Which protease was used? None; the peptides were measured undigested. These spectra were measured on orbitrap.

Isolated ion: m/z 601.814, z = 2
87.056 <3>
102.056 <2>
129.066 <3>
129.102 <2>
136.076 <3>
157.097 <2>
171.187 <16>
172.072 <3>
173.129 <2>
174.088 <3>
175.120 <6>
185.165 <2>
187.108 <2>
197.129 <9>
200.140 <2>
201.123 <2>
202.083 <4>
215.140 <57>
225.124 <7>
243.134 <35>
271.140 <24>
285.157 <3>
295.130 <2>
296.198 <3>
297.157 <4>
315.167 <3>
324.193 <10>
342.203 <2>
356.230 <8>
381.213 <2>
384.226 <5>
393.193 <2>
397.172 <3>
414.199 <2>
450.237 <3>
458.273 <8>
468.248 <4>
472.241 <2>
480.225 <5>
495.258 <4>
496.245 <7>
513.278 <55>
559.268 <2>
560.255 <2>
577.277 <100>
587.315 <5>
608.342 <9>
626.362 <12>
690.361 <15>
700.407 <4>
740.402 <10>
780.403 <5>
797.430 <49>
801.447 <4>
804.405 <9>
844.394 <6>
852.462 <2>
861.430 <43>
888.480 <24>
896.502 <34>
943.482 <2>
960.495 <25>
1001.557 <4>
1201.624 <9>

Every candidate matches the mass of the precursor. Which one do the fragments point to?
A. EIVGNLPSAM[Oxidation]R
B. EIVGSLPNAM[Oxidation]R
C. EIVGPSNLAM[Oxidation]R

A.

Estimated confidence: 0.99
Fragment annotation: 87.056 (Imm-N); 102.056 (a1); 129.102 (internal VG-CO); 157.097 (internal VG); 172.072 (internal GN); 175.120 (y1); 215.140 (a2); 225.124 (b2-H2O); 243.134 (b2); 271.140 (internal VGN); 285.157 (internal GNL); 324.193 (b3-H2O); 342.203 (b3); 381.213 (b4-H2O); 384.226 (internal IVGN); 393.193 (y3); 472.241 (y9-NH3++); 480.225 (y4); 495.258 (b5-H2O); 496.245 (b5-NH3); 513.278 (y5-CH4SO); 559.268 (y5-H2O); 560.255 (y5-NH3); 577.277 (y5); 608.342 (b6-H2O); 626.362 (y6-CH4SO); 690.361 (y6); 740.402 (y7-CH4SO); 797.430 (y8-CH4SO); 804.405 (y7); 844.394 (y8-NH3); 861.430 (y8); 896.502 (y9-CH4SO); 960.495 (y9)